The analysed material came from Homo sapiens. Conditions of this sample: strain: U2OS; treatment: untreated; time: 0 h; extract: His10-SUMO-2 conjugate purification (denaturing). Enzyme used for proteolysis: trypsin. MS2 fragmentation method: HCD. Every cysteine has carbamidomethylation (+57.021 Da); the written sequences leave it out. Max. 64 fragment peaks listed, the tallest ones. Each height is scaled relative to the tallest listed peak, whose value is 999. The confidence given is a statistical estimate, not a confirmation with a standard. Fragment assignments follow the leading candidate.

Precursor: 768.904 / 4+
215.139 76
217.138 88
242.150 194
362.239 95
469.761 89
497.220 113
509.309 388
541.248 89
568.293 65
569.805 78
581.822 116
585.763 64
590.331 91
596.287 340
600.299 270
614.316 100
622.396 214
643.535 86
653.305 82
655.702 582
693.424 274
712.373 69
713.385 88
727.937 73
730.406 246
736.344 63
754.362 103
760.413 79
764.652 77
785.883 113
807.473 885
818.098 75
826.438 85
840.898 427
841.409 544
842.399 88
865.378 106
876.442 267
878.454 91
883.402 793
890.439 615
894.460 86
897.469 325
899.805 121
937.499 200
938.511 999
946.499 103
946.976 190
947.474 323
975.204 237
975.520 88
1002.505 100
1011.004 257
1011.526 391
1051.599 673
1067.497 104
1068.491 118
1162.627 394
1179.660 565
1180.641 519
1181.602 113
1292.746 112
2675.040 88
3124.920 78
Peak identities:
mz,ion
362.239,y3
509.309,y4
622.396,y5
693.424,y6
807.473,y7
938.511,y8
469.761,y8++
1051.599,y9
1179.660,y10
590.331,y10++
1292.746,y11
730.406,y19+++
497.220,b4
596.287,b5
653.305,b6
754.362,b7
883.402,b8
1067.497,b10
840.898,b15++
890.439,b16++
946.976,b17++
1011.004,b18++
1162.627,y10-NH3
581.822,y10-NH3++
736.344,b7-H2O
865.378,b8-H2O
1002.505,b18-NH3++
217.138,a2
568.293,a5
242.150,internal IQ
947.474,b17++ isotope
Candidates:
  LMDHVGTEPSIKEDQVIQLMNAIFSKK picked at isotope +1, highly likely
Modifications: none
Chemical formula: C135H223N35O42S2
Monoisotopic mass: 3070.5831 Da
Explained intensity: 63%
Protein match: Dolichyl-diphosphooligosaccharide--protein glycosyltransferase subunit 2 (RPN2, P04844)
Protein positions: 218-244
Neutral mass: 3071.587 Da (M+1 peak)
Order not shown by the fragments: L1-H4, P9-S10, I11-Q15, S25-K27